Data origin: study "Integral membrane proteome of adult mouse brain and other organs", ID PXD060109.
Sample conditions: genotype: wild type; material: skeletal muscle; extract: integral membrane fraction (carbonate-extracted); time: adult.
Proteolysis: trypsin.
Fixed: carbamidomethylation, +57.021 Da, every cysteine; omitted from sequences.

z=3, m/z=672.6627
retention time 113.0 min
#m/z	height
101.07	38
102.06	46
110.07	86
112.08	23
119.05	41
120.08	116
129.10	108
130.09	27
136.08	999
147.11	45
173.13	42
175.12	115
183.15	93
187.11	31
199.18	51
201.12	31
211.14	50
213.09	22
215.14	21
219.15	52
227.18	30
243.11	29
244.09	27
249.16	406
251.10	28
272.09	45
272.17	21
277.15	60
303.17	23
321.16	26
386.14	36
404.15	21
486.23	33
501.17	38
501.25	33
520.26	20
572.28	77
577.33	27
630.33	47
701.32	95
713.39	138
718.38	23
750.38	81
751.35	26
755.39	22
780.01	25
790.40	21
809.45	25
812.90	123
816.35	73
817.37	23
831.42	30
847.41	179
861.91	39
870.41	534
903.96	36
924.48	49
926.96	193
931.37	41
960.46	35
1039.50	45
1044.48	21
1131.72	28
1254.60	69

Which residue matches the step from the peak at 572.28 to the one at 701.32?
With a residue mass of 129.04, glutamate (E) matches the gap of 129.04.

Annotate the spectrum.
102.06 → E immonium
136.08 → Y immonium
175.12 → y1
183.15 → PL-CO internal
199.18 → LL-CO internal
211.14 → PL internal
227.18 → LL internal
249.16 → a2
277.15 → b2
321.16 → y2-NH3
486.23 → DS(+27.99)VR internal
501.25 → y3
572.28 → y4
701.32 → y5
755.39 → y12++
812.90 → y13++
816.35 → y6
861.91 → y14-NH3++
870.41 → y14++
926.96 → y15++
931.37 → y7
1254.60 → y10

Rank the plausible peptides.
YLDS(+27.99)VRPLLDDEAYYR
Estimated probability: 90%

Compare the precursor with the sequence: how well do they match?
Theoretical m/z 672.6618; mass error +1.3 ppm.

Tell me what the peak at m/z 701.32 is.
At m/z 701.32 the ion is y5, which denotes the last 5 residues (EAYYR), charge 1+.